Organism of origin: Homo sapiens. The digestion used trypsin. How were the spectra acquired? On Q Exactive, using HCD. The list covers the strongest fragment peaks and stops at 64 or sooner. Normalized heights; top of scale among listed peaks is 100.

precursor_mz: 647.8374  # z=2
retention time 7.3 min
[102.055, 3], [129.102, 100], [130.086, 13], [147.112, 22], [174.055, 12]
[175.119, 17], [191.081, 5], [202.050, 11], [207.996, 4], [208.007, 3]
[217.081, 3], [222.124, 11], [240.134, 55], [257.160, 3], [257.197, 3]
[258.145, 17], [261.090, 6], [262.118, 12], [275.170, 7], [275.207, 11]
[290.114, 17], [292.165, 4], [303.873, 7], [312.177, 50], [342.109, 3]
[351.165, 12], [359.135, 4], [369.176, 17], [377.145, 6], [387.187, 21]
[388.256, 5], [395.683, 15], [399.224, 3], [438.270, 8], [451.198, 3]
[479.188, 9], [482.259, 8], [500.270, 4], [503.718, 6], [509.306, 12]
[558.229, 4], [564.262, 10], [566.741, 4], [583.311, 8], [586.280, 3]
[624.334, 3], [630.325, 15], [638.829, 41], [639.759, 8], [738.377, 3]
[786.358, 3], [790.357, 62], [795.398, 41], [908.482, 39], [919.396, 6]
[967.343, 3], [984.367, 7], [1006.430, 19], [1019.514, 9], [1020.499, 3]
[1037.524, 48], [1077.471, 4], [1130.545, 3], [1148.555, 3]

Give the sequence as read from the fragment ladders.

The precursor appears at m/z 647.8374 with charge 2+; its neutral mass is 1293.660 Da.

y ions: C-terminus first, starting mass water plus a proton (19.018):
y1 147.112: +128.094 = K
y2 275.207: +128.095 = K
y3 438.270: +163.063 = Y
y4 509.306: +71.036 = A
y5 624.334: +115.028 = D
y6 738.377: +114.043 = N
y7 795.398: +57.021 = G
y8 908.482: +113.084 = L/I
y9 1037.524: +129.042 = E
End of the y ladder to MH+: 257.14 = a gap that could be E + K, or R + T

Series: b; read from: N-terminus; start: a proton (1.007):
b2 258.145: +257.138 = a gap that could be E + K, or R + T
b3 387.187: +129.042 = E
b4 500.270: +113.083 = L/I
b ion 786.358: +286.088 = residues left unassigned
b ion 1148.555: +362.197 = residues left unassigned
Interval from the last b ion to the full peptide (MH+ less H2O): 128.10 = K

Reading, N- to C-terminus: {257.138}ELGNDAYKK (unresolved stretches are given as masses). Leu and Ile weigh the same, so both are written L.

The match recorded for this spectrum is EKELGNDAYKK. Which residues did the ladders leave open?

The gap of 257.138 is EK, calculated 257.138.
Its calculated mass is 1293.656 Da, and the precursor gives 1293.660.

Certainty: 0.99
Peak assignments:
129.102 y1-H2O
240.134 b2-H2O
1037.524 y9
638.829 precursor-H2O^2+
795.398 y7
908.482 y8
147.112 y1
387.187 b3
258.145 b2
369.176 b3-H2O
130.086 y1-NH3
509.306 y4
275.207 y2
1019.514 y9-H2O
482.259 b4-H2O
583.311 y10^2+
438.270 y3
292.165 int YK
500.270 b4
102.055 a1
1148.555 b10
738.377 y6
1130.545 b10-H2O
1020.499 y9-NH3
257.197 y2-H2O
624.334 y5
786.358 b7